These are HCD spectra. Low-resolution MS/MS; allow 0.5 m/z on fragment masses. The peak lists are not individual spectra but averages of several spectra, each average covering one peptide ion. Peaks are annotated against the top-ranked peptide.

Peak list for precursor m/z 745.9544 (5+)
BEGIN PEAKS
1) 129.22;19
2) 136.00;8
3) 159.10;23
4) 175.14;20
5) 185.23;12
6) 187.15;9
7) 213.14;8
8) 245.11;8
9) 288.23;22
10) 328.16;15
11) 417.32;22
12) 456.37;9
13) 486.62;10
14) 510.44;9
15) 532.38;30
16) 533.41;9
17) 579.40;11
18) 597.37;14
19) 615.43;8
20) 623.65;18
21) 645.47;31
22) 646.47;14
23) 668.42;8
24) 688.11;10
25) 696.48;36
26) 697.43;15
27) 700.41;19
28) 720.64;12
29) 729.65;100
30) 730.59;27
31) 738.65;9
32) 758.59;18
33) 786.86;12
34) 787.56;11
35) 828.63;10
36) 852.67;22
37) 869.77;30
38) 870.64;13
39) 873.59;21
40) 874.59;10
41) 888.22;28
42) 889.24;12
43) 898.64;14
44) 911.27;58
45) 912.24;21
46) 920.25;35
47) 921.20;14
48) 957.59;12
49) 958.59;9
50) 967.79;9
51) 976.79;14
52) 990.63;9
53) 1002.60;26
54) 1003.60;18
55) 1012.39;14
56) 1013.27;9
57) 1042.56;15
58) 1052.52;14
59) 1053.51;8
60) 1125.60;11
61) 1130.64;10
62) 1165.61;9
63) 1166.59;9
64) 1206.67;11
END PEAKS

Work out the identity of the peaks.
175.14 is y1, 288.23 is y2, 417.32 is y3, 532.38 is y4, 645.47 is y5, 758.59 is y6, 873.59 is y7, 1002.60 is y8, 1130.64 is y9, 623.65 is y10(2+), 729.65 is y12(2+), 852.67 is y14(2+), 888.22 is y15(2+), 1052.52 is y18(2+), 187.15 is b2, 597.37 is b5, 696.48 is b6, 1206.67 is b10, 688.11 is b12(2+), 738.65 is b13(2+), 869.77 is b15(2+), 920.25 is b16(2+), 976.79 is b17(2+), 1012.39 is b18(2+), 579.40 is b5-H2O, 911.27 is b16-H2O(2+), 967.79 is b17-H2O(2+), 668.42 is a6, 159.10 is imm. W, 533.41 is y4+i, 646.47 is y5+i, 697.43 is b6+i, 874.59 is y7+i, 1003.60 is y8+i

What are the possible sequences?
SVWSHVPFEHPATFDTLAMDPDDKEDILDELR (confidence 0.99)

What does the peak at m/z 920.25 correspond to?
What appears at m/z 920.25 is b16(2+), namely the first 16 residues (SVWSHVPFEHPATFDT), charge 2+.

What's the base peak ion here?
Assignment for m/z 729.65: y12(2+), i.e. the last 12 residues (PDDKEDILDELR), charge 2+.

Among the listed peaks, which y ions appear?
y1, y2, y3, y4, y5, y6, y7, y8, y9, y10, y12, y14, y15 and y18.

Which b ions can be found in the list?
b2, b5, b6, b10, b12, b13, b15, b16, b17 and b18.